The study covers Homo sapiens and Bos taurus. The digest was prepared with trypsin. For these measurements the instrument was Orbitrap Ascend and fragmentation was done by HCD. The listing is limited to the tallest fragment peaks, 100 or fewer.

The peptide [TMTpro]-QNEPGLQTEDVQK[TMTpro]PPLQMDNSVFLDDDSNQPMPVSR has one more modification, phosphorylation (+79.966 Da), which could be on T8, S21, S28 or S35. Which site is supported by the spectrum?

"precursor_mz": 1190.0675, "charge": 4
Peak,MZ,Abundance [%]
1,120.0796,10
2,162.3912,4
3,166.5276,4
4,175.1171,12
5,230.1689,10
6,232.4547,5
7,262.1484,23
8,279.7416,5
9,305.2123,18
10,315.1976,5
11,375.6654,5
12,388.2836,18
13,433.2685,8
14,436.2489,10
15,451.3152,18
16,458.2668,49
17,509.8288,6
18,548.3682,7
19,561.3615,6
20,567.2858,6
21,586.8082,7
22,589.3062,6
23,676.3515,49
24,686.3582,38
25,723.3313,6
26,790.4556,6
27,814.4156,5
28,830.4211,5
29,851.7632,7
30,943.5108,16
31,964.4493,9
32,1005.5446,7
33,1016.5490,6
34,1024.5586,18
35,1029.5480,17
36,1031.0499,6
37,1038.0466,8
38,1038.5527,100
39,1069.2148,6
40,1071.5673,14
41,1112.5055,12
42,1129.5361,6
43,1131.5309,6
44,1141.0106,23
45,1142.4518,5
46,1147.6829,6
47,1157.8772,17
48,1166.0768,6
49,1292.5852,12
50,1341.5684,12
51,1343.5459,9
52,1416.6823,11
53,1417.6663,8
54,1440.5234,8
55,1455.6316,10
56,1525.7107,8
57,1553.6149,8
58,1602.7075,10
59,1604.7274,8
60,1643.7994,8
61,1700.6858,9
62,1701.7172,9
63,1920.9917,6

site: S28 | peptide: [TMTpro]-QNEPGLQTEDVQK[TMTpro]PPLQMDNSVFLDDDS[Phospho]NQPMPVSR. What is seen for y12+ at 1440.5234, y13+ at 1553.6149 and y14+ at 1700.6858 fits S28 and does not fit S21. Ion evidence (y2+ at 262.1484, y4+ at 458.2668 and y6+ at 686.3582) fits S28, not S35. There is a fit between b13++ at 1038.5527, y23++ at 1341.5684 and b10+ at 1416.6823 and S28, and none between b13++ at 1038.5527, y23++ at 1341.5684 and b10+ at 1416.6823 and T8.

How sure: 99%
Interpreted peaks: y1+ 175.12; y2+ 262.15; y4+ 458.27; y5+ 589.31; y6+ 686.36; y7+ 814.42; y12+ 1440.52; y13+ 1553.61; y14+ 1700.69; y23++ 1341.57; b1+ 433.27; b3+ 676.35; b5+ 830.42; b6+ 943.51; b7+ 1071.57; b10+ 1416.68; b12+ 1643.80; b13++ 1038.55; y10-H3PO4+ 1112.51; y13-H3PO4+ 1455.63; y14-H3PO4+ 1602.71; y23-H3PO4++ 1292.59; b13-H2O++ 1029.55; internal-PPLQ 436.25; internal-QK[TMTpro] 561.36; internal-PPLQM 567.29; immonium F 120.08; whole tag 305.21